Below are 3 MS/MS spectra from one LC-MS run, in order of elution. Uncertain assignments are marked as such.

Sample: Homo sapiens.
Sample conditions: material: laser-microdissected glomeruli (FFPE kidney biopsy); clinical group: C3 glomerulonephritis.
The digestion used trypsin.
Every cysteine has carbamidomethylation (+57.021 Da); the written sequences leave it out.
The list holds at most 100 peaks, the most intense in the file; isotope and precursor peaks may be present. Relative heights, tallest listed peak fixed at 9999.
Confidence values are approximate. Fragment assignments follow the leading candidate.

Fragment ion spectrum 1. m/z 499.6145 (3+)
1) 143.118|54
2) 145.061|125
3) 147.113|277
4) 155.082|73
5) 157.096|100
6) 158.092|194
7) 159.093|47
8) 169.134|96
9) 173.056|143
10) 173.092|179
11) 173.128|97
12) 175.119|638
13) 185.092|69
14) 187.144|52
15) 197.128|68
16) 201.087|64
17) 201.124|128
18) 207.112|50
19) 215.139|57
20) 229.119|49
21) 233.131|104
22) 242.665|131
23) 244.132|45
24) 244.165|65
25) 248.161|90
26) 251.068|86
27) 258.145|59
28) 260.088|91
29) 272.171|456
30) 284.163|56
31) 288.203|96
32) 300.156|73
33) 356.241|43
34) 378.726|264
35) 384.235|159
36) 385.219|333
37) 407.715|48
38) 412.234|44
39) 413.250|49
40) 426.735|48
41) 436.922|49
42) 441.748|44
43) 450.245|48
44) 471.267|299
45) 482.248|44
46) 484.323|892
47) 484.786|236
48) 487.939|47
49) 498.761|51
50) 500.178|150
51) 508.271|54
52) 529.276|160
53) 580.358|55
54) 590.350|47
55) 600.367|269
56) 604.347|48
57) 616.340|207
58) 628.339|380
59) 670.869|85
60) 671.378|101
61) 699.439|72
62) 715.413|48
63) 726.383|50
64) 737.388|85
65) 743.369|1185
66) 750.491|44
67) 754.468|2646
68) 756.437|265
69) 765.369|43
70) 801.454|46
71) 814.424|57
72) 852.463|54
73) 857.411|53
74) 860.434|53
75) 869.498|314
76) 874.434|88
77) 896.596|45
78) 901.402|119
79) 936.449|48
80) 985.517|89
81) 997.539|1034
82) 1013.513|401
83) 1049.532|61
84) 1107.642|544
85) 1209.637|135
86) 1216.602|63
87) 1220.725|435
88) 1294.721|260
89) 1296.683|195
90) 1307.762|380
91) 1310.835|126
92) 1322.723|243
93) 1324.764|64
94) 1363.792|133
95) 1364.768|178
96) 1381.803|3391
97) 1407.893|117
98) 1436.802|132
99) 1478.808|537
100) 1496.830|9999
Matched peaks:
ion	m/z
a2	145.061
y1-NH3	158.092
int PV-CO	169.134
b2	173.056
int SL-CO	173.128
y1	175.119
int PV	197.128
int SL	201.124
y4^2+	242.665
int GSL	258.145
b3	260.088
y2	288.203
y8-NH3^2+	426.735
y4	484.323
y9^2+	484.786
b5	529.276
b6	628.339
b7	743.369
y7	754.468
y8-NH3	852.463
b9	857.411
y8	869.498
a10	985.517
b10	1013.513
y10-NH3	1107.642
b12	1209.637
y11-NH3	1220.725
a13	1294.721
y12-NH3	1307.762
b13	1322.723
y13-H2O	1363.792
y13-NH3	1364.768
y13	1381.803
p	1496.830
What it could be:
#1 DGSLRVN(deam)GGRPVLR [0.99]
Matched intensity: 75%
Organism: Homo sapiens
Precursor neutral mass: 1495.822 Da
Order not shown by the fragments: L4-R5, P11-V12

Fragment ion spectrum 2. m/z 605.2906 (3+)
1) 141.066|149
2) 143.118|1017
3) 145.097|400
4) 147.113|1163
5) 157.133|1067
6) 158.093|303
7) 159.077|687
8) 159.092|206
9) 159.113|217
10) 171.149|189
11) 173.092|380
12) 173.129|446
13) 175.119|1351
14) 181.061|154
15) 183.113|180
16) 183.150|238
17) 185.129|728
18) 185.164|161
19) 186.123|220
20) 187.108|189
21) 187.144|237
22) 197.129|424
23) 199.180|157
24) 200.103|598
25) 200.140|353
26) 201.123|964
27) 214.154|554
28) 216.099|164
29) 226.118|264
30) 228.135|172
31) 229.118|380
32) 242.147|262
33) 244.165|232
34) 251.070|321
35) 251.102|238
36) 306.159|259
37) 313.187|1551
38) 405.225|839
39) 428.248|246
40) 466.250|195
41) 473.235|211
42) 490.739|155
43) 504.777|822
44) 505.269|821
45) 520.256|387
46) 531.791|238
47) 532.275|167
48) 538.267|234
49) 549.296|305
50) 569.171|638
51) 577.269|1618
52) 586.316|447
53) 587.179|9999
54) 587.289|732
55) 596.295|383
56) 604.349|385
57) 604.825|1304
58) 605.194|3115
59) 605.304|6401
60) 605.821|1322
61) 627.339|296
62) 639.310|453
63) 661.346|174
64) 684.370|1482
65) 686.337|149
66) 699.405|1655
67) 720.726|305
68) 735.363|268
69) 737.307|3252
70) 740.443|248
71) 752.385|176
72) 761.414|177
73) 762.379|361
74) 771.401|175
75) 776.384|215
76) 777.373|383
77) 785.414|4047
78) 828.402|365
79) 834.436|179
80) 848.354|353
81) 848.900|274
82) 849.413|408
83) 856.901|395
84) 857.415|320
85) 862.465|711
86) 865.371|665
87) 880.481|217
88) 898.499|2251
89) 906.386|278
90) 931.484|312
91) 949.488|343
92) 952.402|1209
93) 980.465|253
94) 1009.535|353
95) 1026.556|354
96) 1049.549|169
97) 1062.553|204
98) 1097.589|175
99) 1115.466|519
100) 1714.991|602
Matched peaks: no ion series assigned
What it could be: unknown
Precursor neutral mass: 1812.850 Da

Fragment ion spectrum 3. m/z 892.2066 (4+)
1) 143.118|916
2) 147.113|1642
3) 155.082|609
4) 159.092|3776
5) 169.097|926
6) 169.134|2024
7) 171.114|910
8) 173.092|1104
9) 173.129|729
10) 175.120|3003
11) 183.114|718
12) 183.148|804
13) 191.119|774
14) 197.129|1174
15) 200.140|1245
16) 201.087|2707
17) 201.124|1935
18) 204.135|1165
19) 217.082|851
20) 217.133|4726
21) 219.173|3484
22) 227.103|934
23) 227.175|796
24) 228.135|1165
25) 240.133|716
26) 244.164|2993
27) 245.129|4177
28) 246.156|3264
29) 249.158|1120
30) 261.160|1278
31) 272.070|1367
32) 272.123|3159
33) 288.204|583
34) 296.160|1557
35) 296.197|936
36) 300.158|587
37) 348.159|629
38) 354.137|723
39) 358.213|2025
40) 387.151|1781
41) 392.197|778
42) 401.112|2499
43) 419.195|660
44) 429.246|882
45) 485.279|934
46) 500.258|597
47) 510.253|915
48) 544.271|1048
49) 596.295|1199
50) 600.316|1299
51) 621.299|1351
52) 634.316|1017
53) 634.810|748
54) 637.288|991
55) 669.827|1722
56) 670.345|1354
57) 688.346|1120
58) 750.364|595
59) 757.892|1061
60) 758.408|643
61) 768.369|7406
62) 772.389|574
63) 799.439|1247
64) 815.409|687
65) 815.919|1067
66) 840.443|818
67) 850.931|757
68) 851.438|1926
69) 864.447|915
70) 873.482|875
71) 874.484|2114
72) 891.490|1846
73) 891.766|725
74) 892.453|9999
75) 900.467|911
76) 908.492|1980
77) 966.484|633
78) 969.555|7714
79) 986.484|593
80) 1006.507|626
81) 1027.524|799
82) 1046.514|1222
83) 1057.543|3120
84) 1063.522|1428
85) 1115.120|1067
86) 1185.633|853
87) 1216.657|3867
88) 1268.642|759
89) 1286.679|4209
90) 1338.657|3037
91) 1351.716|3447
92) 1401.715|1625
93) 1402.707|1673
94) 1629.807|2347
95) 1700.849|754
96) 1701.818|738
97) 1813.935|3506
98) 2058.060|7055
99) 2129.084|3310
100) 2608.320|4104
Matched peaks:
ion	m/z
y1	175.120
b2	217.082
int GAV	228.135
int PPT	296.160
int LAD	300.158
b3	354.137
int LFP	358.213
int APFL	429.246
y8^2+	485.279
y4	600.316
b6	621.299
b12^2+	634.316
b13^2+	669.827
b7-H2O	750.364
y13^2+	757.892
b7	768.369
y6	799.439
y14^2+	815.409
y15^2+	850.931
y8	969.555
b10	1063.522
y10	1185.633
y11	1286.679
b13	1338.657
y12	1401.715
y12 iso1	1402.707
y14	1629.807
y15	1700.849
y16	1813.935
y18	2058.060
y19	2129.084
What it could be:
#1 ESHPGLFPPTFGAVAPFLADLDTTDGLGK(me)VYYR [0.85]
#2 another sequence or form [0.15]
Matched intensity: 37%
Organism: Homo sapiens
Precursor neutral mass: 3564.797 Da
Order not shown by the fragments: E1-S2, P4-L6, P8-T10, F11-G12, P16-F17, T24-D25, G26-L27, G28-K29, V30-Y32